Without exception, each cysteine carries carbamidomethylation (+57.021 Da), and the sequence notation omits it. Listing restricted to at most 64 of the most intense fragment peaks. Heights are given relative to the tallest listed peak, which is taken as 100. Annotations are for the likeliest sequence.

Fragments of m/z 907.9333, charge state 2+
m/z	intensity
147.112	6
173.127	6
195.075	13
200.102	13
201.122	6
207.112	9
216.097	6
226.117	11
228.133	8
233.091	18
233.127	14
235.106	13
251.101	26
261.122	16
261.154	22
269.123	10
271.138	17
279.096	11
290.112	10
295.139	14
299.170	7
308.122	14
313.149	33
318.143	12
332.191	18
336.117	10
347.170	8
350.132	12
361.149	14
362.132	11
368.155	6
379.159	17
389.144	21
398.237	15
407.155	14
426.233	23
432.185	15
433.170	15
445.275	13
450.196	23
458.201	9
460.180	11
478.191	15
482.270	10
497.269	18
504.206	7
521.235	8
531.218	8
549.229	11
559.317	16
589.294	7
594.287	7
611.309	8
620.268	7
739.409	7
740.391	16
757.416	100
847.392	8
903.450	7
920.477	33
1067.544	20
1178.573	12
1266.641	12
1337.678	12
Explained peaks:
147.112  y1 +K
261.154  y2 +N
332.191  y3 +A
445.275  y4 +L
559.317  y5 +N
757.416  y7 +PT
920.477  y8 +Y
1067.544  y9 +F
1266.641  y11 +AQ
1337.678  y12 +A
200.102  b3 +AAG
478.191  b5 +N[Deamidated]Y
549.229  b6 +A
620.268  b7 +A
739.409  y7-18
740.391  y7-17
903.450  y8-17
1178.573  y10-17
460.180  b5-18
531.218  b6-18
450.196  a5
521.235  a6
271.138  int. AAQ
295.139  int. PTN-18
299.170  int. NLA
313.149  int. PTN
336.117  int. GN[Deamidated]Y
347.170  int. AQF
350.132  int. N[Deamidated]YA
407.155  int. AGN[Deamidated]Y
426.233  int. PTNL
497.269  int. PTNLA
611.309  int. PTNLAN
Peptide call: AAGN[Deamidated]YAAQFYPTNLANK 95%
Mods: deamidation on N4
Mass error: -6.3 ppm
Share of listed intensity explained: 60%
Backbone bonds with an ion: 12 of 16
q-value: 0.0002
Protein match: Branched-chain-amino-acid aminotransferase (Fjoh_4770, A5FAK5)
Location: 198-214
Protein's organism: Flavobacterium johnsoniae
Order not fixed by the main ion series: A1-G3, N4-Y5, P11-T12

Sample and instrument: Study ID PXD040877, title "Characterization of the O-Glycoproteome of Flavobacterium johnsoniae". Taxonomy: Flavobacterium johnsoniae UW101. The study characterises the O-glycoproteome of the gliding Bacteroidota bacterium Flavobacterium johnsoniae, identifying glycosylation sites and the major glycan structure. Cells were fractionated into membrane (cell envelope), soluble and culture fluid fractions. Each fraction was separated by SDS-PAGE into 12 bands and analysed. The sample: strain: UW101; material: soluble fraction; extract: SDS-PAGE gel bands, trypsin digest. Proteins were subjected to digestion with trypsin. Analysis was carried out on Orbitrap Fusion Lumos.